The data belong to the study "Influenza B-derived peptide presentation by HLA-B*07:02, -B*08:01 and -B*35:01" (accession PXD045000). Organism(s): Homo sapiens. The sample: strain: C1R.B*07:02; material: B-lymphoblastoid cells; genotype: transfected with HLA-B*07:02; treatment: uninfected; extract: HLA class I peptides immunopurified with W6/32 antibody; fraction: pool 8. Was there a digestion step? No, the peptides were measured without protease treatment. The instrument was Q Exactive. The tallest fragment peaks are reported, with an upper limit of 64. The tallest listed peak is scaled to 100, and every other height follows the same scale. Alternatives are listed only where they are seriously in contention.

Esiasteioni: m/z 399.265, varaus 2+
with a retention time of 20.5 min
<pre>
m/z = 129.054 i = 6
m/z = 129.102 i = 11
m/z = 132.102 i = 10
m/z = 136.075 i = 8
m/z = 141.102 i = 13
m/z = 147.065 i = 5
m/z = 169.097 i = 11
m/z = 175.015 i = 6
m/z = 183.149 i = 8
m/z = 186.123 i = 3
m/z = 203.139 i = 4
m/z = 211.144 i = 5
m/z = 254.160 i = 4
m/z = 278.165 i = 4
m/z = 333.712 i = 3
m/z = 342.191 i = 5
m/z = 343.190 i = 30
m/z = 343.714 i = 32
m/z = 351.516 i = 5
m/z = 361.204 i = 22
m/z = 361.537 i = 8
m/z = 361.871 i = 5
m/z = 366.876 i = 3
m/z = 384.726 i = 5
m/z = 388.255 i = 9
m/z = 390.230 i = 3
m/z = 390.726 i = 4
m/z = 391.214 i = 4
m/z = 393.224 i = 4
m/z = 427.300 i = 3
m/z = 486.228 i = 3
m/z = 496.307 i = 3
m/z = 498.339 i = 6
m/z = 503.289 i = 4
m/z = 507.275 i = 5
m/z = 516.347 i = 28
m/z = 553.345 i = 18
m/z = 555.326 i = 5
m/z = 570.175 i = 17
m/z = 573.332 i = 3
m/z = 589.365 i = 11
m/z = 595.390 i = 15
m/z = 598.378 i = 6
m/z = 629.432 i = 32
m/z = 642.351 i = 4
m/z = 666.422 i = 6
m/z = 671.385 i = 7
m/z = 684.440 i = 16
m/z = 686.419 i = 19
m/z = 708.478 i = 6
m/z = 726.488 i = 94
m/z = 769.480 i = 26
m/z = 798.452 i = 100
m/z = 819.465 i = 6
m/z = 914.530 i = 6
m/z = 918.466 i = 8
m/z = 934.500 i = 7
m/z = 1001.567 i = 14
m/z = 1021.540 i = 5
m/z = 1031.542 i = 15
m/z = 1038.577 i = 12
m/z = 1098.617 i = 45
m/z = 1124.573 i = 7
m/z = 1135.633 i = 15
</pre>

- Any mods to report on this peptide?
  The answer is no.

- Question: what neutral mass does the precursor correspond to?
  A neutral mass of 796.515 Da follows from (m/z − 1.00728) × 2.

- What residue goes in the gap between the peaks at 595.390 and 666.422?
  The spacing of 71.032 matches alanine (A), whose residue mass is 71.037.

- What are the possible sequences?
  APLKGKAL (confidence 99%)

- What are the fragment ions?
  * 132.102 = y1
* 203.139 = y2
* 388.255 = y4
* 516.347 = y5
* 629.432 = y6
* 726.488 = y7
* 169.097 = b2
* 595.390 = b6
* 666.422 = b7
* 333.712 = b7^2
* 141.102 = a2
* 427.300 = LKGK internal